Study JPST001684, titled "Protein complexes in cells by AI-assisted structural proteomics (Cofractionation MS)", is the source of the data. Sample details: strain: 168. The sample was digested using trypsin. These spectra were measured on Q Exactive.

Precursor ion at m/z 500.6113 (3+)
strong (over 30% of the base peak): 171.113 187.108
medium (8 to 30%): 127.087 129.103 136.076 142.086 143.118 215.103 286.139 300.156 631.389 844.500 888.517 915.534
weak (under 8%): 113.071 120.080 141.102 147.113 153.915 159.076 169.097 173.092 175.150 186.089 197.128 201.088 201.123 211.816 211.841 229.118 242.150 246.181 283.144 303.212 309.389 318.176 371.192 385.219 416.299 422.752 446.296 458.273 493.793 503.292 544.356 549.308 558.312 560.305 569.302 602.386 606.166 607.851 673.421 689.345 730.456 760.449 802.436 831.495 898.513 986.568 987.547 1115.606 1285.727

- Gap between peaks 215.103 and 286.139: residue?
  A gap of 71.036 fits alanine (A), residue mass 71.037.

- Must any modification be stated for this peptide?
  Nope.

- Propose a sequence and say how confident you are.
  DVAVEAANVSQIRK
Chance of being right: 99%

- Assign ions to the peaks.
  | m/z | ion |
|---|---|
| 147.11 | y1 |
| 303.21 | y2 |
| 416.30 | y3 |
| 544.36 | y4 |
| 631.39 | y5 |
| 730.46 | y6 |
| 844.50 | y7 |
| 422.75 | y7++ |
| 915.53 | y8 |
| 458.27 | y8++ |
| 986.57 | y9 |
| 493.79 | y9++ |
| 1115.61 | y10 |
| 558.31 | y10++ |
| 607.85 | y11++ |
| 1285.73 | y12 |
| 215.10 | b2 |
| 286.14 | b3 |
| 129.10 | y1-H2O |
| 898.51 | y8-NH3 |
| 549.31 | y10-H2O++ |
| 187.11 | a2 |
| 143.12 | int(VA-CO) |
| 171.11 | int(VA) |
| 173.09 | int(EA-CO) |
| 186.09 | int(AN) |
| 201.09 | int(EA) |
| 201.12 | int(VE-CO) |
| 229.12 | int(VE) |
| 242.15 | int(QI) |
| 300.16 | int(AVE) |
| 371.19 | int(AVEA) |

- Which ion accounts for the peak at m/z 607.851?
  Peak m/z 607.851 -> y11++: the last 11 residues (VEAANVSQIRK), charge 2+.

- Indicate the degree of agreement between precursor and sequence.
  The mass error is +1.1 ppm, as the calculated m/z is 500.6107.

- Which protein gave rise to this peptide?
  DNA repair protein RecN (recN, P17894), residues 357 to 370.

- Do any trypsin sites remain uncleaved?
  1 altogether: after R13.